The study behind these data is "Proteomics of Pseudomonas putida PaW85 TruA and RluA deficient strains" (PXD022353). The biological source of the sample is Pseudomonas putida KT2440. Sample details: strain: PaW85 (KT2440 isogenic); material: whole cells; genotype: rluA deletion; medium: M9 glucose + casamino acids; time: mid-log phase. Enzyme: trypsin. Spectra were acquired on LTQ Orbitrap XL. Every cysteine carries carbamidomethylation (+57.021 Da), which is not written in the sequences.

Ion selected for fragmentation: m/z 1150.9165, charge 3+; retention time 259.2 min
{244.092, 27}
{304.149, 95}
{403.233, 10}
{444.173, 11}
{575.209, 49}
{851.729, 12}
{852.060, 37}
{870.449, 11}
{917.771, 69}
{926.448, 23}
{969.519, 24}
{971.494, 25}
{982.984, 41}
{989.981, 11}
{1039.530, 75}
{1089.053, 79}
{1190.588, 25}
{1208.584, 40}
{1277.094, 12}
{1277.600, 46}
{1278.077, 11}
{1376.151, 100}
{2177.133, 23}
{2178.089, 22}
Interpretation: VVFGPYSGSNTVKVDGEDLLVMAENEILAVVEG, 0.90
Modified residues: none; Monoisotopic mass: 3449.7276 Da; Error: +0.0 ppm; Matched intensity: 62%; Bond coverage: 8 of 32; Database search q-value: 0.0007; Organism: Pseudomonas putida; Neutral mass: 3449.728 Da; Stretches of unproven order: V1-G4, P5-V12, K13-D18, M22-E26, I27-V30, V31-G33
Peaks accounted for:
304.149,y3
403.233,b4
1208.584,b12
926.448,b18 2+
982.984,b19 2+
1039.530,b20 2+
2177.133,b21
1089.053,b21 2+
1376.151,b26 2+
1190.588,b12-H2O
244.092,EN internal
444.173,AENE internal